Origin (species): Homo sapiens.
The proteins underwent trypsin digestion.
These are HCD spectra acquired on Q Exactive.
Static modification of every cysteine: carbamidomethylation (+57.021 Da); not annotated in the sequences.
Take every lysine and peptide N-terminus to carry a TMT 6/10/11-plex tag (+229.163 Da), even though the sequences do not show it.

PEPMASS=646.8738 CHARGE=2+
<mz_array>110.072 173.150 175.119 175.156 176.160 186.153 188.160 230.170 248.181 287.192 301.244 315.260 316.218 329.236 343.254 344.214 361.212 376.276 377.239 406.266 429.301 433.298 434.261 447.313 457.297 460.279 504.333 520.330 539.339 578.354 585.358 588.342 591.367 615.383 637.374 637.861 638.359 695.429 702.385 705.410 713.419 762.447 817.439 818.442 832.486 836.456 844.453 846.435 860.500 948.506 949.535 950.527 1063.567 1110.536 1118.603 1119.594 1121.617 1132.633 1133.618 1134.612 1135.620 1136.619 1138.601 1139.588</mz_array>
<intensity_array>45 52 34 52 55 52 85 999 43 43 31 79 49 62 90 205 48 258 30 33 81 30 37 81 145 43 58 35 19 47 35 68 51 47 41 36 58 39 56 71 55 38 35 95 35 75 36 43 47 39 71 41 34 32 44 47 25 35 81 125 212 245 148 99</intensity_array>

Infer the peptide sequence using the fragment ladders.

The precursor has m/z 646.8738 and charge 2+, which gives a neutral mass of 1291.733 Da.

y ladder (C-terminus first), start = water + proton (19.018):
y1 376.276: +357.258 = K(+229.16)
y2 447.313: +71.037 = A
y3 504.333: +57.020 = G
y4 591.367: +87.034 = S
y5 705.410: +114.043 = N
y6 836.456: +131.046 = M
y7 949.535: +113.079 = L/I
The last y ion falls 343.21 short of MH+, which corresponds to N with the terminal +229.16

b series, read from the N-terminus, starting from a proton (1.007):
b1 344.214: +343.207 = N with the terminal +229.16
b2 457.297: +113.083 = L/I
b3 588.342: +131.045 = M
b4 702.385: +114.043 = N
b6 846.435: +144.050 = maybe G + S; order not shown
Between the last b ion and the whole peptide (MH+ - H2O): 428.29 = maybe A + K(+229.16); order not shown

Answer: the peptide is NLMNSGAK, with calculated mass 1291.732 Da. The masses do not tell L from I, so that choice is not read from the ladders.

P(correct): 0.99
Labelled peaks: 230.170 cleaved tag, 316.218 a1, 344.214 b1, 376.276 y1, 429.301 a2, 447.313 y2, 457.297 b2, 504.333 y3, 588.342 b3, 591.367 y4, 638.359 prec-NH3 2+, 702.385 b4, 705.410 y5, 818.442 y6-H2O, 836.456 y6, 846.435 b6, 949.535 y7